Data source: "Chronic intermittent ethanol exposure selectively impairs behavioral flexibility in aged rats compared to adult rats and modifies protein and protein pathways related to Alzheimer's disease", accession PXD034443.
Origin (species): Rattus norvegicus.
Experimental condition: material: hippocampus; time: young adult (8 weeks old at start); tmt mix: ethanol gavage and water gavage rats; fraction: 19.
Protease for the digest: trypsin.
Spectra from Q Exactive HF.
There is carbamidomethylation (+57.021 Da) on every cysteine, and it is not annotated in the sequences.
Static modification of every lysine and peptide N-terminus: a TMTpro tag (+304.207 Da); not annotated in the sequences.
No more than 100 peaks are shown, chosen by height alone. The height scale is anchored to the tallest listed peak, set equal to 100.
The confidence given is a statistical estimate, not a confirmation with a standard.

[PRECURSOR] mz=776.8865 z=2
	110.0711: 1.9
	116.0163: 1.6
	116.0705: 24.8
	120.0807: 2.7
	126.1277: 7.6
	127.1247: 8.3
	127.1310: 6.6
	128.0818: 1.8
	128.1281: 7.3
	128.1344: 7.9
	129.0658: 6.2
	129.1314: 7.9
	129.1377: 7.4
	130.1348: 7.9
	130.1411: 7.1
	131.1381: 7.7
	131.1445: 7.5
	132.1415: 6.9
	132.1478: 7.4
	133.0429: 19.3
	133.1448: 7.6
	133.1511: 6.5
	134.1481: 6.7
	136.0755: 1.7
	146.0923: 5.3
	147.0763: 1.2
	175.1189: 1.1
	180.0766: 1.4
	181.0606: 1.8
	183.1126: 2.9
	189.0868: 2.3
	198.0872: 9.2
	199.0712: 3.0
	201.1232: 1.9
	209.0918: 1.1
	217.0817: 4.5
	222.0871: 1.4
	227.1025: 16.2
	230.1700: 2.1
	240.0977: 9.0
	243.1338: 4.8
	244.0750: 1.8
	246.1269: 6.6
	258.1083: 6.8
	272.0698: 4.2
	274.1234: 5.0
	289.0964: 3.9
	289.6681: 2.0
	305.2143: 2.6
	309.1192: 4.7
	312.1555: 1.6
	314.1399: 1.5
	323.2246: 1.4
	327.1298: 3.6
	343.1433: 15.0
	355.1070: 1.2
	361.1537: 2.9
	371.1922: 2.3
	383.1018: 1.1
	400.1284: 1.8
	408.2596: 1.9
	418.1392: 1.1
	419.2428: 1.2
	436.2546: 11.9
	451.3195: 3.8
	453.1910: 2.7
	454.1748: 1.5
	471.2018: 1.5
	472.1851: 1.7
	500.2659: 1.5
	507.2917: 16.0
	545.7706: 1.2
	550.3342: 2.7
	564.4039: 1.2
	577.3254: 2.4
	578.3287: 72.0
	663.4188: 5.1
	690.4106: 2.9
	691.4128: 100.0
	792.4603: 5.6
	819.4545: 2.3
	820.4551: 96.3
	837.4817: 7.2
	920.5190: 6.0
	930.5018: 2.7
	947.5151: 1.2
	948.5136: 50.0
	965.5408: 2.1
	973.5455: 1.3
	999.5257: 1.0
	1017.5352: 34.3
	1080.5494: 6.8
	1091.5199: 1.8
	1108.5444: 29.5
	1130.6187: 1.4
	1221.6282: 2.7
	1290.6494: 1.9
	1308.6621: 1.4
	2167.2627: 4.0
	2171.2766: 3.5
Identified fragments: 116.0705 (y1+ +P) | 436.2546 (b1+ +M) | 507.2917 (b2+ +A) | 578.3287 (b3+ +A) | 691.4128 (b4+ +L) | 820.4551 (b5+ +E) | 948.5136 (b6+ +Q) | 1108.5444 (b7+ +C) | 1221.6282 (b8+ +L) | 1308.6621 (b9+ +S) | 227.1025 (y2-H2O+) | 930.5018 (b6-H2O+) | 1091.5199 (b7-NH3+) | 1290.6494 (b9-H2O+) | 408.2596 (a1+) | 550.3342 (a3+) | 663.4188 (a4+) | 792.4603 (a5+) | 920.5190 (a6+) | 1080.5494 (a7+) | 183.1126 (int(LS-H2O)) | 189.0868 (int(SE-CO)) | 199.0712 (int(SE-H2O)) | 201.1232 (int(LS)) | 217.0817 (int(SE)) | 240.0977 (int(EQ-H2O)) | 243.1338 (int(LE)) | 246.1269 (int(CL-CO)) | 258.1083 (int(EQ)) | 274.1234 (int(CL)) | 289.0964 (int(QC)) | 343.1433 (int(CLS-H2O)) | 361.1537 (int(CLS)) | 371.1922 (int(LEQ)) | 400.1284 (int(EQC-H2O)) | 418.1392 (int(EQC)) | 133.0429 (imm(C(cam))) | 305.2143 (whole tag) | 126.1277 (reporter) | 127.1247 (reporter) | 127.1310 (reporter) | 128.1281 (reporter) | 128.1344 (reporter) | 129.1314 (reporter) | 129.1377 (reporter) | 130.1348 (reporter) | 130.1411 (reporter) | 131.1381 (reporter) | 131.1445 (reporter) | 132.1415 (reporter) | 132.1478 (reporter) | 133.1448 (reporter) | 133.1511 (reporter) | 134.1481 (reporter)
Candidate: MAALEQCLSEP, 99%
Molecular formula: C59[13C]7H110N14[15N]2O22S2; Precursor mass error: -0.8 ppm; Share of listed intensity explained: 82%; Bond coverage: 10 of 10; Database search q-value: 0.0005; Organism: Rattus norvegicus; Neutral mass: 1551.758 Da